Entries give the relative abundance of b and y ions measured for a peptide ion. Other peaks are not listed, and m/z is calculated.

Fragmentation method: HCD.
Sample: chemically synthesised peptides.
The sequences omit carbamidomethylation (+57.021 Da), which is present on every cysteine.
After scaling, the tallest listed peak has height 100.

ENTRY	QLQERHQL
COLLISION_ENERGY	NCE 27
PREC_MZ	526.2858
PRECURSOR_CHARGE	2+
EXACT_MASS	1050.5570
M/Z;rel_int;ion
132.102;2;y1
242.150;42;b2
260.160;19;y2
370.208;5;b3
396.709;25;b6^2
397.219;18;y3
405.714;16;y6^2
460.738;80;b7^2
462.257;16;y7^2
499.251;4;b4
553.320;20;y4
655.352;12;b5
682.363;28;y5
792.411;42;b6
810.422;100;y6
923.506;13;y7

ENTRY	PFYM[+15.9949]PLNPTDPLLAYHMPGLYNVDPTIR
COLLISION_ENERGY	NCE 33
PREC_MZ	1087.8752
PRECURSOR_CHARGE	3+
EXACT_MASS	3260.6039
M/Z;rel_int;ion
175.119;11;y1
245.128;29;b2
408.192;34;b3
486.303;100;y4
555.227;38;b4
601.330;4;y5
765.364;8;b6
814.442;5;y7
838.417;2;y14^2
879.407;12;b7
943.961;3;b16^2
977.505;5;y8
1035.546;10;y18^2
1147.611;3;y10
1192.109;8;y21^2
1244.663;56;y11
1354.199;3;y24^2
1375.704;12;y12
1512.763;10;y13
1675.826;3;y14
1746.863;3;y15

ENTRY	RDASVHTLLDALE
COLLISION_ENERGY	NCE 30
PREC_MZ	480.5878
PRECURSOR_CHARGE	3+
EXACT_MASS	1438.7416
M/Z;rel_int;ion
148.060;37;y1
261.145;4;y2
272.135;1;b2
333.670;6;b6^2
384.193;28;b7^2
430.204;1;b4
440.735;20;b8^2
497.277;11;b9^2
529.273;4;b5
554.791;100;b10^2
590.309;32;b11^2
646.852;1;b12^2
666.332;4;b6
767.379;1;b7
880.464;1;b8
993.548;1;b9
1108.575;1;b10
1179.612;1;b11

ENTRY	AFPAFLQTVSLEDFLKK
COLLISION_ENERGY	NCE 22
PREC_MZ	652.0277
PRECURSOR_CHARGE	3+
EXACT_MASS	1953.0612
M/Z;rel_int;ion
147.113;1;y1
219.113;25;b2
268.184;1;y4^2
275.208;1;y2
316.166;3;b3
325.697;1;y5^2
387.203;1;b4
388.292;1;y3
446.761;1;y7^2
490.277;1;y8^2
534.271;1;b5
535.360;1;y4
539.811;1;y9^2
590.335;1;y10^2
647.355;1;b6
650.387;1;y5
654.364;1;y11^2
710.906;3;y12^2
779.430;1;y6
784.440;9;y13^2
819.959;6;y14^2
868.485;100;y15^2
892.514;1;y7
942.019;1;y16^2
979.546;2;y8
1078.614;1;y9
1179.662;1;y10
1307.721;1;y11
1420.805;1;y12

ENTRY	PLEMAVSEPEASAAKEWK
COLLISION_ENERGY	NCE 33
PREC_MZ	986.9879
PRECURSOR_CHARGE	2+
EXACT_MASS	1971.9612
M/Z;rel_int;ion
147.113;9;y1
211.144;53;b2
333.192;16;y2
340.187;100;b3
462.235;5;y3
471.227;45;b4
542.264;64;b5
590.330;18;y4
641.333;23;b6
661.367;13;y5
732.404;9;y6
857.407;4;b8
890.473;12;y8
1116.568;80;y10
1245.611;10;y11
1332.643;46;y12
1431.711;13;y13
1502.749;5;y14
1633.789;3;y15

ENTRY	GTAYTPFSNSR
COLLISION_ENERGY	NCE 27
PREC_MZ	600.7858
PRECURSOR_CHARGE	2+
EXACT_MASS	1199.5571
M/Z;rel_int;ion
159.076;3;b2
175.119;1;y1
230.114;6;b3
262.151;1;y2
305.651;1;y5^2
354.177;16;y6^2
376.194;1;y3
393.177;3;b4
404.701;7;y7^2
463.226;3;y4
486.233;1;y8^2
494.225;9;b5
521.751;1;y9^2
610.294;4;y5
707.347;100;y6
738.346;1;b7
808.395;33;y7
971.458;12;y8
1042.495;5;y9

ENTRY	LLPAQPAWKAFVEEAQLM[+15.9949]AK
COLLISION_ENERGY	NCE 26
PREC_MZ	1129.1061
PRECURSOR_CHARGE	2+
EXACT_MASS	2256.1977
M/Z;rel_int;ion
227.175;2;b2
365.185;6;y3
395.265;2;b4
478.269;4;y4
523.324;10;b5
606.328;2;y5
620.377;1;b6
677.365;3;y6
691.414;2;b7
806.408;2;y7
867.948;17;y15^2
877.493;4;b8
931.977;3;y16^2
935.450;3;y8
1005.588;2;b9
1016.022;100;y18^2
1020.535;1;b18^2
1034.519;4;y9
1072.564;5;y19^2
1076.625;3;b10
1181.587;4;y10
1223.693;1;b11
1252.624;9;y11
1322.762;2;b12
1380.719;6;y12
1451.805;1;b13
1566.798;3;y13
1637.836;2;y14
1651.884;1;b15
1734.888;24;y15
1779.943;2;b16
1862.947;1;y16
1893.027;2;b17

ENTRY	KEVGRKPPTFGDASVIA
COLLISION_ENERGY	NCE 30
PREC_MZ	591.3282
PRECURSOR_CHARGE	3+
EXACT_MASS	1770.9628
M/Z;rel_int;ion
203.139;19;y2
258.145;1;b2
302.207;1;y3
357.213;1;b3
497.296;1;b9^2
570.336;1;b5
570.830;1;b10^2
599.341;1;b11^2
656.854;5;b12^2
692.373;6;b13^2
698.431;1;b6
735.889;43;b14^2
785.423;100;b15^2
795.484;1;b7
841.965;7;b16^2
993.584;1;b9
1312.701;1;b12